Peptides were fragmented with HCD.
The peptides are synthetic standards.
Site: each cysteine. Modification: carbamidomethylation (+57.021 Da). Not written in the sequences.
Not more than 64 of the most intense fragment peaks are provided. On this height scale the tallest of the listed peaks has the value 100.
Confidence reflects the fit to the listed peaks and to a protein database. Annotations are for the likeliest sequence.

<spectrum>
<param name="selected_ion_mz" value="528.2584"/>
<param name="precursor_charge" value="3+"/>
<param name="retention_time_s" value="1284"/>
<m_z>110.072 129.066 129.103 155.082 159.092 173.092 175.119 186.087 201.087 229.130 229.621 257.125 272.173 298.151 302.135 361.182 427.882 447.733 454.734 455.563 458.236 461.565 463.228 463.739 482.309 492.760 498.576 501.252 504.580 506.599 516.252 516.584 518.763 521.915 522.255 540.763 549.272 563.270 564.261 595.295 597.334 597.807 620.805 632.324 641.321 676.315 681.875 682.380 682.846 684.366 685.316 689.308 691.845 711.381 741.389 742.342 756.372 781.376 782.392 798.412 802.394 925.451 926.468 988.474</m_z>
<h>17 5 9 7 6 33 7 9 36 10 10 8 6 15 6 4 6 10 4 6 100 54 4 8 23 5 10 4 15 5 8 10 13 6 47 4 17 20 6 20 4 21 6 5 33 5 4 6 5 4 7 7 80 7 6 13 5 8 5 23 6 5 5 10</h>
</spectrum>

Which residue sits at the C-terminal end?
The residue is arginine (R).

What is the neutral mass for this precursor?
Taking the proton mass 1.00728 off the m/z and then multiplying by 3 gives 1581.753 Da.

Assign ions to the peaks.
y1 = 175.119 | y3 = 361.182 | y4 = 458.236 | y4^2 = 229.621 | y5 = 595.295 | y5^2 = 298.151 | y6 = 781.376 | y7^2 = 447.733 | y10^2 = 597.807 | y11^2 = 641.321 | y11^3 = 427.882 | y12^2 = 691.845 | y12^3 = 461.565 | y13^2 = 756.372 | y13^3 = 504.580 | b2 = 201.087 | b3 = 302.135 | b7 = 689.308 | b8 = 802.394 | b9 = 988.474 | b10^2 = 563.270 | a2 = 173.092 | precursor-H2O^3 = 522.255 | int. PG = 155.082 | immonium H = 110.072 | immonium W = 159.092

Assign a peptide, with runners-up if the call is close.
1. AETSGKDIWHPGER - firm, 99%